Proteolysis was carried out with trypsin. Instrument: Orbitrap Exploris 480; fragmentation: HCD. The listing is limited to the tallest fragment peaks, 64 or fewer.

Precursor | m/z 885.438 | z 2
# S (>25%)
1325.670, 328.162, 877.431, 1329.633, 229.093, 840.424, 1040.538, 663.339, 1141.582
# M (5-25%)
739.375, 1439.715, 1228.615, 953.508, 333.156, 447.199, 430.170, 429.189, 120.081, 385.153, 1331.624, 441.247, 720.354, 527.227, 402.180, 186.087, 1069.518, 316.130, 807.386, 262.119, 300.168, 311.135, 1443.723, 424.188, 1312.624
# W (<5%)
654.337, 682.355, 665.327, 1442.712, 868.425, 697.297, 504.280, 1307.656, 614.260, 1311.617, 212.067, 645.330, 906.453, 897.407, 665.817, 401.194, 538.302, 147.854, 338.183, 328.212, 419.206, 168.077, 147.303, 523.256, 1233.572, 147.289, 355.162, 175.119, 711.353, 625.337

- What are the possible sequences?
  NNVIPYYVSSEAANTK (confidence 0.99)

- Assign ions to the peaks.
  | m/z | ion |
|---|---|
| 212.067 | b2-NH3 |
| 229.093 | b2 |
| 300.168 | a3 |
| 311.135 | b3-NH3 |
| 328.162 | b3 |
| 424.188 | internal PYY |
| 441.247 | b4 |
| 504.280 | y5 |
| 523.256 | internal PYYV |
| 538.302 | b5 |
| 665.327 | y12++ |
| 720.354 | y7 |
| 807.386 | y8 |
| 906.453 | y9 |
| 1069.518 | y10 |
| 1311.617 | y12-H2O |
| 1312.624 | y12-H2O iso1 |
| 1329.633 | y12 |
| 1442.712 | y13 |
| 1443.723 | y13 iso1 |
Further peaks fit a co-eluting peptide: QGFNPSTSITGGSSIYR/2 at m/z 886.44, with y1 175.119, b2 186.087, b3 333.156, y2 338.183, b4 447.199, y6 682.355, y7 739.375, y8 840.424, y9 953.508, y10 1040.538, y11 1141.582, y12 1228.615, y13 1325.670, y14 1439.715